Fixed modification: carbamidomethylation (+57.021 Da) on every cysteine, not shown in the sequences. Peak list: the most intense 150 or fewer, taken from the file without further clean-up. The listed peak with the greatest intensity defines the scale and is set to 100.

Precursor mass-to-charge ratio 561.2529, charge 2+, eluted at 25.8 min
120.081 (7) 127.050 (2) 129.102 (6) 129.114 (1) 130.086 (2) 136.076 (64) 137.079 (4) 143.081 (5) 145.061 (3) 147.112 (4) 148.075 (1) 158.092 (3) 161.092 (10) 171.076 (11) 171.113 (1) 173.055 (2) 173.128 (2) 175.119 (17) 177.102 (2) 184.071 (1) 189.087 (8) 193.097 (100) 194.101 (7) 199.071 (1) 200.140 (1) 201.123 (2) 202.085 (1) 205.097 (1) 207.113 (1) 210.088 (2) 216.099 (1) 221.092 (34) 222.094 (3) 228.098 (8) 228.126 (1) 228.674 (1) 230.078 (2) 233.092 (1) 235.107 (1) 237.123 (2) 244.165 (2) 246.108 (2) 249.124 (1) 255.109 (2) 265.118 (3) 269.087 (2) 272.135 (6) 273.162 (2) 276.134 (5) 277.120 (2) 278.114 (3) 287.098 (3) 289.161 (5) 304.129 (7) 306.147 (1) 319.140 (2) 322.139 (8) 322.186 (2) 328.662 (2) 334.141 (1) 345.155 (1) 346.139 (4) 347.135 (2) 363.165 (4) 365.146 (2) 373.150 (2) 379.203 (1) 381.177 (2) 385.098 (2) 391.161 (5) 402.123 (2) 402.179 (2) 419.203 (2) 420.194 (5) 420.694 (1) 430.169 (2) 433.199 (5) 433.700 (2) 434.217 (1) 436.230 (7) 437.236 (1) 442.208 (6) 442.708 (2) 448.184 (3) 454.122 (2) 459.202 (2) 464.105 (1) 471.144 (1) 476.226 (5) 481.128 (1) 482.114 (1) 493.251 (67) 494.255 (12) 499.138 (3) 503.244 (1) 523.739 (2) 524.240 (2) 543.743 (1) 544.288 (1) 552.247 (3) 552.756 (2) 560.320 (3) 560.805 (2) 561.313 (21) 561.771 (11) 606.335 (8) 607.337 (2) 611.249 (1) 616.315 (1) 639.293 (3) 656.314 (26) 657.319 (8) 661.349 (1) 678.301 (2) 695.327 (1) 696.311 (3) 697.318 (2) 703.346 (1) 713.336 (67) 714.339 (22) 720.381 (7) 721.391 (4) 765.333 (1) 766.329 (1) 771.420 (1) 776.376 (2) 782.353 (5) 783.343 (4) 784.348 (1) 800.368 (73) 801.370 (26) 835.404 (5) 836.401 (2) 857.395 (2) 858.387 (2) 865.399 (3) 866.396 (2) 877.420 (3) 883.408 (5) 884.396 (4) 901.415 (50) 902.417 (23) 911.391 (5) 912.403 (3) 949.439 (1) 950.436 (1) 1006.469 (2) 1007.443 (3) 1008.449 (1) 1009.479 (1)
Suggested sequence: GYTSGYGFNR
Probability correct: 0.99
Alternative assignments: none in contention
Mods: none
Mass error: -2.2 ppm
Intensity explained: 77%
Fragment annotation: 193.097 a2; 800.368 y7; 493.251 y4; 713.336 y6; 136.076 Y immonium; 901.415 y8; 221.092 b2; 656.314 y5; 801.370 y7 isotope; 902.417 y8 isotope; 714.339 y6 isotope; 175.119 y1; 494.255 y4 isotope; 171.076 internal TS-H2O; 161.092 internal TS-CO; 322.139 b3; 657.319 y5 isotope; 189.087 internal TS; 228.098 internal TSG-H2O; 436.230 y3; 304.129 b3-H2O; 120.081 F immonium; 194.101 a2 isotope; 442.208 y8-H2O++; 272.135 y2-NH3; 782.353 y7-H2O; 476.226 y4-NH3; 289.161 y2; 883.408 y8-H2O; 391.161 b4-H2O; 783.343 y7-NH3; 137.079 Y immonium isotope; 884.396 y8-NH3; 696.311 y6-NH3; 448.184 b5-H2O; 552.247 p-H2O++; 265.118 internal YT; 145.061 internal SG; 278.114 internal GYG; 158.092 y1-NH3; 639.293 y5-NH3; 222.094 b2 isotope; 442.708 y8-H2O++ isotope; 127.050 internal SG-H2O; 319.140 internal GFN; 365.146 internal SGYG; 419.203 y3-NH3; 177.102 internal GF-CO; 523.739 y9-H2O++; 697.318 y6-NH3 isotope; 237.123 internal YT-CO; 328.662 y5++; 246.108 internal TSG; 524.240 y9-H2O++ isotope; 129.114 R immonium; 437.236 y3 isotope; 205.097 internal GF; 611.249 b6-H2O; 784.348 y7-NH3 isotope

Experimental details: Cleaved with trypsin. Fragment spectra were generated by HCD and measured on Q Exactive HF.